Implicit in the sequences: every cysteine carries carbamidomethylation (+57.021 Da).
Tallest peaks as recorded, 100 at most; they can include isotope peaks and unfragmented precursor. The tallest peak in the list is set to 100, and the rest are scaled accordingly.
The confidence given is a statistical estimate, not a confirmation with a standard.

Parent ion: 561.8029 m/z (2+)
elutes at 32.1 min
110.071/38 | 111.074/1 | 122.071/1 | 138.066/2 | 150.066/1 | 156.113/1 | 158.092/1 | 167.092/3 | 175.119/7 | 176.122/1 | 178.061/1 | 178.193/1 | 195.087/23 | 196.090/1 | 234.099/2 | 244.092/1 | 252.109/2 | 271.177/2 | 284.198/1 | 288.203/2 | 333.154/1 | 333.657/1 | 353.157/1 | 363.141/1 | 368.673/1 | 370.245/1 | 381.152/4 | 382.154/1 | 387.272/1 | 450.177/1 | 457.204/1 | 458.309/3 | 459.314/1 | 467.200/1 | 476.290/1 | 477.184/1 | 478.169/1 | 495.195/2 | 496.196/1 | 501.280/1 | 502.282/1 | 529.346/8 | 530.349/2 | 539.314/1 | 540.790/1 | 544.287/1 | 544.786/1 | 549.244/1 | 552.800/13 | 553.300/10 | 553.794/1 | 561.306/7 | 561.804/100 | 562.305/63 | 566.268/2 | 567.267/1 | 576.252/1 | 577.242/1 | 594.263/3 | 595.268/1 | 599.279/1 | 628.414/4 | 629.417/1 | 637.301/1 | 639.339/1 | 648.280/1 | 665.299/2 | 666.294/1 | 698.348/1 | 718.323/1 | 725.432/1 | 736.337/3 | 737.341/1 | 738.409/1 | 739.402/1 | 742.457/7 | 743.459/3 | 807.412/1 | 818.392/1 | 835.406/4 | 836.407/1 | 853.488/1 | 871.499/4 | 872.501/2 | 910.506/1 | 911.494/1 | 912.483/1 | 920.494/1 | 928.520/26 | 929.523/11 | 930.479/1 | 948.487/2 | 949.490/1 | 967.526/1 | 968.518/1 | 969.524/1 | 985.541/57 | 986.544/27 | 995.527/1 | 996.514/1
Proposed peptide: HGGENVAAVLR
Certainty: very strong, 99%
Mods: none
Formula: C47H79N17O15
Theoretical neutral mass: 1121.5942 Da
Mass error: -2.6 ppm
Share of listed intensity explained: 96%
Neutral mass: 1121.591 Da
Order taken from the database: none
Assigned peaks: 175.119 (y1), 288.203 (y2), 387.272 (y3), 458.309 (y4), 529.346 (y5), 628.414 (y6), 742.457 (y7), 871.499 (y8), 928.520 (y9), 985.541 (y10), 195.087 (b2), 252.109 (b3), 381.152 (b4), 495.195 (b5), 594.263 (b6), 665.299 (b7), 333.154 (b7++), 736.337 (b8), 368.673 (b8++), 835.406 (b9), 948.487 (b10), 158.092 (y1-NH3), 271.177 (y2-NH3), 370.245 (y3-NH3), 725.432 (y7-NH3), 853.488 (y8-H2O), 910.506 (y9-H2O), 911.494 (y9-NH3), 967.526 (y10-H2O), 968.518 (y10-NH3), 234.099 (b3-H2O), 363.141 (b4-H2O), 477.184 (b5-H2O), 478.169 (b5-NH3), 576.252 (b6-H2O), 577.242 (b6-NH3), 648.280 (b7-NH3), 718.323 (b8-H2O), 930.479 (b10-H2O), 167.092 (a2), 353.157 (a4), 467.200 (a5), 566.268 (a6), 637.301 (a7), 807.412 (a9), 920.494 (a10), 552.800 (parent-H2O++), 561.804 (parent++), 244.092 (int EN), 284.198 (int AVL), 110.071 (Imm-H), 111.074 (Imm-H isotope), 176.122 (y1 isotope), 196.090 (b2 isotope), 333.657 (b7++ isotope), 382.154 (b4 isotope), 459.314 (y4 isotope), 496.196 (b5 isotope), 530.349 (y5 isotope), 553.300 (parent-H2O++ isotope), 562.305 (parent++ isotope), 567.267 (a6 isotope), 595.268 (b6 isotope), 629.417 (y6 isotope), 737.341 (b8 isotope), 743.459 (y7 isotope), 836.407 (b9 isotope), 872.501 (y8 isotope), 929.523 (y9 isotope), 949.490 (b10 isotope), 969.524 (y10-NH3 isotope), 986.544 (y10 isotope)

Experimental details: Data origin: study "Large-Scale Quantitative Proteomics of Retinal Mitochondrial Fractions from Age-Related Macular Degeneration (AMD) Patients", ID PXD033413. Species of origin: Homo sapiens. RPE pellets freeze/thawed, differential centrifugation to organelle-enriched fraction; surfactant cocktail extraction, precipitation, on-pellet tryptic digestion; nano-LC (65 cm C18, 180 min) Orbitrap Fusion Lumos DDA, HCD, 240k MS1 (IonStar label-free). Experimental condition: material: retinal pigment epithelium, organelle-enriched fraction; clinical group: no AMD (Minnesota Grading System stage 1). Digestion: trypsin. Measured on Orbitrap Fusion Lumos.